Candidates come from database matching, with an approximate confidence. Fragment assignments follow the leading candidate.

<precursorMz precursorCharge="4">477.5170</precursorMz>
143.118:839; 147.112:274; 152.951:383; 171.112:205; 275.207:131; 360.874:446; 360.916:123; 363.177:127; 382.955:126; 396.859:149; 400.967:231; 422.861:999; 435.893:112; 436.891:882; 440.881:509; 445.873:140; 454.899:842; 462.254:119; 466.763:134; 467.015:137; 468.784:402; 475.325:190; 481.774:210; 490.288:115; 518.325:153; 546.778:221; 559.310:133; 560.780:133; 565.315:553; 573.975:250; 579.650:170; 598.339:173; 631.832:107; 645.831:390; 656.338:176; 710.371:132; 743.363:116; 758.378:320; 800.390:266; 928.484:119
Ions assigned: -
Ranking: not identified
Measured neutral mass: 1906.039 Da

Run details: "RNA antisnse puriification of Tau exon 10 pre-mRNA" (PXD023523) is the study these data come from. The origin of the sample is Homo sapiens. Experimental condition: strain: SH-SY5Y; material: cells; genotype: stably expressing Tau minigene; treatment: Tau minigene pre-mRNA probe pull-down; extract: RNA antisense purification after UV crosslinking. Enzyme: trypsin. Instrument: Q Exactive HF; fragmentation: HCD.